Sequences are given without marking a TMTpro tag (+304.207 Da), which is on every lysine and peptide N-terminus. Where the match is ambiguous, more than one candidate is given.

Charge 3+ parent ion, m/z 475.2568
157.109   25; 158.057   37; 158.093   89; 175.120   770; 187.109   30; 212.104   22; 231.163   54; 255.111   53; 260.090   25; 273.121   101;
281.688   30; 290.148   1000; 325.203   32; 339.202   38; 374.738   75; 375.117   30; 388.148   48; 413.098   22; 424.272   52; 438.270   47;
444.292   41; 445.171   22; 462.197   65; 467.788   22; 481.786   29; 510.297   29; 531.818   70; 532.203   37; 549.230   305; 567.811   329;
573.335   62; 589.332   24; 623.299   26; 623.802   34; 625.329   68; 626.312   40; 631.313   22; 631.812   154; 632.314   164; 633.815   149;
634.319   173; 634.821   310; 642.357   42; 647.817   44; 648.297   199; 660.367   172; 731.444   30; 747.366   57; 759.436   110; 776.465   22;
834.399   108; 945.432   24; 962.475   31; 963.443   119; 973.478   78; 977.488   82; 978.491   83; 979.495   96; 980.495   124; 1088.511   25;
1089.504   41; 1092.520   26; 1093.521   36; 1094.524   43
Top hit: RESVVSGDDR
Confidence: 0.99
Molecular formula: C51[13C]7H99N17[15N]2O22; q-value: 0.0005; Taxon: Mus musculus; Order not shown by the fragments: none
Explained peaks:
157.109,y1-H2O
158.093,y1-NH3
175.120,y1
187.109,int. SV
231.163,b1^2
260.090,int. SGD
273.121,y2-NH3
290.148,y2
339.202,b3^2
375.117,int. SGDD
388.148,y3-NH3
438.270,b5^2
445.171,y4-NH3
462.197,y4
481.786,b6^2
510.297,b7^2
532.203,y5-NH3
549.230,y5
567.811,b8^2
573.335,b2-NH3
625.329,b9^2
648.297,y6
660.367,b3-NH3
747.366,y7
759.436,b4-NH3
776.465,b4
834.399,y8
945.432,y9-H2O
963.443,y9

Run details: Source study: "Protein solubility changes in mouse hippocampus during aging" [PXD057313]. The sample was prepared from Mus musculus. Experimental condition: run type: fraction series; material: hippocampus; fraction: 20. The proteins were cleaved with trypsin. Tandem mass spectra were obtained on Orbitrap Exploris 480 by means of HCD fragmentation.